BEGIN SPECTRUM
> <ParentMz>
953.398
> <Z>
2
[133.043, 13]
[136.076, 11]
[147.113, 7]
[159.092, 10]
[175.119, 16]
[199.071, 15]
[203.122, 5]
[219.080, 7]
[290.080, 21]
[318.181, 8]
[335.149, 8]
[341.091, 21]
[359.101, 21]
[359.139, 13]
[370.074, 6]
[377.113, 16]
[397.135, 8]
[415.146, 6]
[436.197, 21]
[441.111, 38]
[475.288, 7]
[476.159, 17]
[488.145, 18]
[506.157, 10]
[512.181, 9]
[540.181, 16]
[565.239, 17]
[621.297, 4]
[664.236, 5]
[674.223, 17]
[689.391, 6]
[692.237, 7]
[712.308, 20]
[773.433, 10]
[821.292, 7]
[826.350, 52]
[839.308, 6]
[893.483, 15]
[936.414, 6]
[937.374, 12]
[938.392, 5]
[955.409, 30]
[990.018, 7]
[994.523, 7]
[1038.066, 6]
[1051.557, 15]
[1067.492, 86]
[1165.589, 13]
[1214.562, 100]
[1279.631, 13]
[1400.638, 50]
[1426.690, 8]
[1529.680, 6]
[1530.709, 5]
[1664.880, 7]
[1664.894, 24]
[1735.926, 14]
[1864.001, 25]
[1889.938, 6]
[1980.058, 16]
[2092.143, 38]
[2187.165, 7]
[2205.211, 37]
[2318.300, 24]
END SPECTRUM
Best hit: ESC[Carbamidomethyl]EWFLQNFETC[Carbamidomethyl]R (99%)
Mods: carbamidomethylation on C3 and carbamidomethylation on C13 | Formula: C82H116N22O27S2 | Explained intensity: 53% | Source protein: GDP-L-fucose synthase (NEMVEDRAFT_v1g124032, A7SMS4) | Protein positions: 317-330 | Protein's organism: Nematostella vectensis | Measured neutral mass: 1904.781 Da
What each peak is: y1 at 175.12, y2 at 335.15, y3 at 436.20, y4 at 565.24, y5 at 712.31, y6 at 826.35, y8 at 1067.49, y9 at 1214.56, y10 at 1400.64, y11 at 1529.68, b3 at 377.11, b4 at 506.16, b5 at 692.24, b6 at 839.31, y7-NH3 at 937.37, b2-H2O at 199.07, b3-H2O at 359.10, b4-H2O at 488.15, b5-H2O at 674.22, b6-H2O at 821.29, a5 at 664.24, int C[Carbamidomethyl]E at 290.08, int C[Carbamidomethyl]EW at 476.16, Imm-C(cam) at 133.04, Imm-W at 159.09

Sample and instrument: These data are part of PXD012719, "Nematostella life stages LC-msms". The analysed material came from Nematostella vectensis. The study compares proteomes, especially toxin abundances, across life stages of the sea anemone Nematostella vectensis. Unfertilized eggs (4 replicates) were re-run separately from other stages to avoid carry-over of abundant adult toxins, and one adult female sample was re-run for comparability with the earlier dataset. Peptides were generated by digestion with trypsin. Acquisition instrument: Q Exactive. Charge deconvolution was applied to those fragments whose charge was readable.